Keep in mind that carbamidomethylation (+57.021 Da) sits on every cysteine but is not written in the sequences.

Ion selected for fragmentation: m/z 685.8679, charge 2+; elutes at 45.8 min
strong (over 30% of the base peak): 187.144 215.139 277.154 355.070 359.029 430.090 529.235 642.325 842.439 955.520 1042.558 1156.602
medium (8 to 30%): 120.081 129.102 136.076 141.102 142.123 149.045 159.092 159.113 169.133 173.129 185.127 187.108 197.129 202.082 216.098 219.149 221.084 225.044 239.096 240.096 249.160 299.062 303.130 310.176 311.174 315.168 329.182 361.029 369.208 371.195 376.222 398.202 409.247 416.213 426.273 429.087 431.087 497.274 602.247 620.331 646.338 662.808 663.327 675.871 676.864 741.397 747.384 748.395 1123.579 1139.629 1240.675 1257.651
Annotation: 842.439 -> y7, 187.144 -> a2, 1156.602 -> y10, 215.139 -> b2, 642.325 -> y5, 1042.558 -> y9, 529.235 -> y4, 955.520 -> y8, 1257.651 -> y11, 416.213 -> b4, 741.397 -> y6, 216.098 -> internal TN, 398.202 -> b4-18, 369.208 -> y3, 311.174 -> b3-18, 202.082 -> internal NS, 676.864 -> p-18^2+, 315.168 -> internal NSL, 303.130 -> internal TNS, 197.129 -> b2-18, 620.331 -> y11-18^2+, 371.195 -> y6^2+, 329.182 -> b3
Match: ITNSLTVLCSEK(+6.02), probability 0.99
Chemical formula: C51[13C]6H101N15O21S
Matched intensity: 49%
Bonds covered: 9 of 11
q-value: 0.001
Species: Homo sapiens
Observed mass: 1369.721 Da

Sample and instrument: The origin of the sample is Homo sapiens. Sample conditions: material: kidney cells; treatment: proteasome inhibitor MG132; dose: 1 mM; time: 16 hours; medium: SILAC DMEM with 10% dialyzed fetal bovine serum; extract: K-ε-GG ubiquitin remnant peptide enrichment; method: SILAC (heavy Arg10/Lys6 vs light), Orbitrap Elite; silac mix: ASB11 overexpression (heavy) vs empty vector (light). The proteins had been digested by trypsin. Fragmentation was done with HCD.